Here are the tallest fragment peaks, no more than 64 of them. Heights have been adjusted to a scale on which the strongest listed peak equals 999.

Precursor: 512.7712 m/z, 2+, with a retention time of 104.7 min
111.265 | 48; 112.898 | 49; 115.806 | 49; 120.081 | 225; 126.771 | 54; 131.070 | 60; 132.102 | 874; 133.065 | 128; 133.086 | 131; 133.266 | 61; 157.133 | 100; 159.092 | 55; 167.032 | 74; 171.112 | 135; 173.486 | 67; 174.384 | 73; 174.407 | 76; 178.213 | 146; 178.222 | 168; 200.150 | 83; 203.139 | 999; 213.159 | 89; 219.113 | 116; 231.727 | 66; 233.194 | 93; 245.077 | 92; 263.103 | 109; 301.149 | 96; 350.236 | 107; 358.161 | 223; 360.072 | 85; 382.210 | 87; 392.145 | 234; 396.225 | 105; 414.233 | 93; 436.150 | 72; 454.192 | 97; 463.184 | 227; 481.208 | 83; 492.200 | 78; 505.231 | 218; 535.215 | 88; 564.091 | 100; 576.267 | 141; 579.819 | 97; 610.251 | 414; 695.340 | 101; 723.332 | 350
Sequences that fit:
* FAFDEIVAL [99%]
Error: +0.1 ppm
Bond coverage: 6 of 8
Protein: Coatomer subunit delta (ARCN1, P48444)
Protein positions: 111-119
Organism: Homo sapiens
Precursor neutral mass: 1023.528 Da
Identified fragments:
111.265 | 48 = ?; 112.898 | 49 = ?; 115.806 | 49 = ?; 120.081 | 225 = immonium F; 126.771 | 54 = ?; 131.070 | 60 = ?; 132.102 | 874 = y1; 133.065 | 128 = ?; 133.086 | 131 = ?; 133.266 | 61 = ?; 157.133 | 100 = ?; 159.092 | 55 = ?; 167.032 | 74 = ?; 171.112 | 135 = int(VA); 173.486 | 67 = ?; 174.384 | 73 = ?; 174.407 | 76 = ?; 178.213 | 146 = ?; 178.222 | 168 = ?; 200.150 | 83 = ?; 203.139 | 999 = y2; 213.159 | 89 = int(IV); 219.113 | 116 = b2; 231.727 | 66 = ?; 233.194 | 93 = ?; 245.077 | 92 = int(DE); 263.103 | 109 = int(FD); 301.149 | 96 = ?; 350.236 | 107 = ?; 358.161 | 223 = int(DEI); 360.072 | 85 = ?; 382.210 | 87 = ?; 392.145 | 234 = int(FDE); 396.225 | 105 = ?; 414.233 | 93 = ?; 436.150 | 72 = ?; 454.192 | 97 = ?; 463.184 | 227 = int(AFDE); 481.208 | 83 = b4; 492.200 | 78 = ?; 505.231 | 218 = int(FDEI); 535.215 | 88 = ?; 564.091 | 100 = ?; 576.267 | 141 = ?; 579.819 | 97 = ?; 610.251 | 414 = b5; 695.340 | 101 = a6; 723.332 | 350 = b6

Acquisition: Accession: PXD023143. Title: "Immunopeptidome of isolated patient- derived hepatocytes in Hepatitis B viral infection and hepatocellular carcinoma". Sample origin: Homo sapiens. The experiment did not involve protease digestion of the sample. MS/MS on Orbitrap Fusion Lumos, fragmentation by HCD.